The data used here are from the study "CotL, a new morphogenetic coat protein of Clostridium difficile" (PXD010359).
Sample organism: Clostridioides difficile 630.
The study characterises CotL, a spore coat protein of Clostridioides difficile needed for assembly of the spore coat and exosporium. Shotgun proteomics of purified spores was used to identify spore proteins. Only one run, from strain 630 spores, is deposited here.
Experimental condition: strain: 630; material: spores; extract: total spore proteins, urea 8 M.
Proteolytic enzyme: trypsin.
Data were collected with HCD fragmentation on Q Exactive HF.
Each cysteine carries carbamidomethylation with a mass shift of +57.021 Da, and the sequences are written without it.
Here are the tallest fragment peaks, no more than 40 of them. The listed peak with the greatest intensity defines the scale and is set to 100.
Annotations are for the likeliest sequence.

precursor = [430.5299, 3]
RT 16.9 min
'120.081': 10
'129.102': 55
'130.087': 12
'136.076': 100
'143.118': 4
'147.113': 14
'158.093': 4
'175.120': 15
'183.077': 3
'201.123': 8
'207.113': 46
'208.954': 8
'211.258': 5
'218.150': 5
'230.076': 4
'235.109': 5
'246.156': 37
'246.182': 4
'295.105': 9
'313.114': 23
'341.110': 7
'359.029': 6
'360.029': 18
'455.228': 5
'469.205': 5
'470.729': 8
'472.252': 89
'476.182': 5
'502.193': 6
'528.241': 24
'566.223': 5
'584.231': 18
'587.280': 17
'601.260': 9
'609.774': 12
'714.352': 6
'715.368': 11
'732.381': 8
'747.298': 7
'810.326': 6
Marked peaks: 175.120 y1+ +R, 246.156 y2+ +A, 472.252 y4+ +PE, 587.280 y5+ +D, 715.368 y6+ +K, 470.729 y9++ +N(-17.03)GA, 528.241 y10++ +D, 609.774 y11++ +Y, 235.109 b2+ +AY, 158.093 y1-NH3+, 455.228 y4-NH3+, 601.260 y11-NH3++, 207.113 a2+, 341.110 internal DN(-17.03)GA, 136.076 Y immonium
Shortlist:
1. AYDN(-17.03)GAKDPEAR, 70%